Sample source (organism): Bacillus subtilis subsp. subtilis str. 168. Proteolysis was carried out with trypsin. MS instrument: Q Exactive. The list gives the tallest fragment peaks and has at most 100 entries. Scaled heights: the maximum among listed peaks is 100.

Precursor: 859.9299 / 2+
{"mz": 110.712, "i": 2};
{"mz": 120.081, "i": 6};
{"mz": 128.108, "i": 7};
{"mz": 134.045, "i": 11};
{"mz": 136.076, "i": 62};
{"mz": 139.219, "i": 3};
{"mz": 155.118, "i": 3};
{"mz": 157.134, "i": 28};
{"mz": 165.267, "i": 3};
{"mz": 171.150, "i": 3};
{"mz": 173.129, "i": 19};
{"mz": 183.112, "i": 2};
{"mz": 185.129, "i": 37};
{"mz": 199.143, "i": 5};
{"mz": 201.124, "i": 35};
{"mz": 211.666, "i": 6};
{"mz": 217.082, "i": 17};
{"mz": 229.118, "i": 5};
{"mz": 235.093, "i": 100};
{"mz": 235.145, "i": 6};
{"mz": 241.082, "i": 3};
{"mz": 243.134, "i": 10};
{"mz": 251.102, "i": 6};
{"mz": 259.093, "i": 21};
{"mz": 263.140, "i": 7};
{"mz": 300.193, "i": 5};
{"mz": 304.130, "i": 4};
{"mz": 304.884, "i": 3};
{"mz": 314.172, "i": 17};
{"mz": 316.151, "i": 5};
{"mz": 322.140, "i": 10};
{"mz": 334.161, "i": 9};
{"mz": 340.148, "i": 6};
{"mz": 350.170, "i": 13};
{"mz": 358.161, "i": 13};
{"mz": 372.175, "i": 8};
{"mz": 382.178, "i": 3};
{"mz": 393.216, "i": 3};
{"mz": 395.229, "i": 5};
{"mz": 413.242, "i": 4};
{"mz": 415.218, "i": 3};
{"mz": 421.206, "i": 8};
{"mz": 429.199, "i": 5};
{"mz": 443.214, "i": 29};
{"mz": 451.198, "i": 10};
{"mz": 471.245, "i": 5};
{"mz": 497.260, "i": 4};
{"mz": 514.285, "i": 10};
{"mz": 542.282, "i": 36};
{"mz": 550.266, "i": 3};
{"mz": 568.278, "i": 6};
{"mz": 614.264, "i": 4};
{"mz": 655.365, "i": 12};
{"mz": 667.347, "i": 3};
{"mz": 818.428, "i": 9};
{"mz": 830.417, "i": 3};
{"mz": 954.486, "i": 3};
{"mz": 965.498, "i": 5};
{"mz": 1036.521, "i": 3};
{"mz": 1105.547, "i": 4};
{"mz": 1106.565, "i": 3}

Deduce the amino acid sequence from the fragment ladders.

The precursor at m/z 859.9299, charge 2+, has a neutral mass of 1717.845 Da.

For the y series, read from the C-terminus and start from water plus a proton (19.018):
y1 134.045: +115.027 = D
y2 235.093: +101.048 = T
y3 334.161: +99.068 = V
Between the last y ion and the whole peptide (MH+): 1384.69 = unidentified residues

b ions: N-terminus first, starting mass one proton (1.007):
b2 185.129: +184.122 = maybe A + L/I; order not shown
b3 314.172: +129.043 = E
b4 443.214: +129.042 = E
b5 542.282: +99.068 = V
b6 655.365: +113.083 = L/I
b7 818.428: +163.063 = Y
b8 965.498: +147.070 = F

Given the precursor mass, the b ion at 965.498 and the y ion at 334.161 break bonds that are 420.20 apart: unidentified residues

Sequence with mass gaps: [gap 184.122]EEVLYF[gap 420.20]VTD. Any L could be I.

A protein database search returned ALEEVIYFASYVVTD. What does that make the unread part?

AL accounts for the 184.122 gap (calc. 184.121).
ASYV accounts for the 420.20 gap (calc. 420.201).
Its calculated mass is 1717.845 Da, and the precursor gives 1717.845.

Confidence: 0.99
Assigned peaks: 134.045 [y1], 235.093 [y2], 334.161 [y3], 185.129 [b2], 314.172 [b3], 443.214 [b4], 542.282 [b5], 655.365 [b6], 818.428 [b7], 965.498 [b8], 217.082 [y2-H2O], 316.151 [y3-H2O], 415.218 [y4-H2O], 1105.547 [b10-H2O], 157.134 [a2], 514.285 [a5], 171.150 [internal VV-CO], 173.129 [internal VT-CO], 183.112 [internal VT-H2O], 199.143 [internal VV], 201.124 [internal VT], 229.118 [internal EV], 235.145 [internal YV-CO], 241.082 [internal EE-H2O], 243.134 [internal LE], 251.102 [internal SY], 259.093 [internal EE], 263.140 [internal YV], 300.193 [internal VVT], 304.130 [internal ASY-H2O], 322.140 [internal ASY], 340.148 [internal EEV-H2O], 350.170 [internal SYV], 358.161 [internal EEV], 372.175 [internal LEE], 382.178 [internal YFA], 421.206 [internal ASYV], 471.245 [internal LEEV], 120.081 [imm F], 136.076 [imm Y]